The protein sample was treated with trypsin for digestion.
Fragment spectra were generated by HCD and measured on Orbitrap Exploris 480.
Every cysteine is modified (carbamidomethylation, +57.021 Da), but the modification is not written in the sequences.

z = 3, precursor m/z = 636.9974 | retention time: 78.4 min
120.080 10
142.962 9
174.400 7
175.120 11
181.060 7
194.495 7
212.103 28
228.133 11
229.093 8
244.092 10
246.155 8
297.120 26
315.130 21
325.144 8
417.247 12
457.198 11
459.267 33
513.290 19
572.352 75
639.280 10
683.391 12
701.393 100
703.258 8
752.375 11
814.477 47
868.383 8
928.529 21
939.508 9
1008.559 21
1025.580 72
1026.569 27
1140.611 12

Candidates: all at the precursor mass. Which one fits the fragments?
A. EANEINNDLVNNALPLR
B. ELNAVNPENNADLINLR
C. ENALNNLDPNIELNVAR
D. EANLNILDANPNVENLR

C (ENALNNLDPNIELNVAR).

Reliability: 99%
Labelled peaks:
* 175.120 = y(1)
* 212.103 = internal-PN
* 228.133 = internal-LN
* 229.093 = internal-NN
* 244.092 = b(2)
* 246.155 = y(2)
* 297.120 = b(3)-H2O
* 315.130 = b(3)
* 459.267 = y(4)
* 513.290 = y(9)++
* 572.352 = y(5)
* 639.280 = b(6)-NH3
* 683.391 = y(6)-H2O
* 701.393 = y(6)
* 814.477 = y(7)
* 928.529 = y(8)
* 1008.559 = y(9)-NH3
* 1025.580 = y(9)
* 1140.611 = y(10)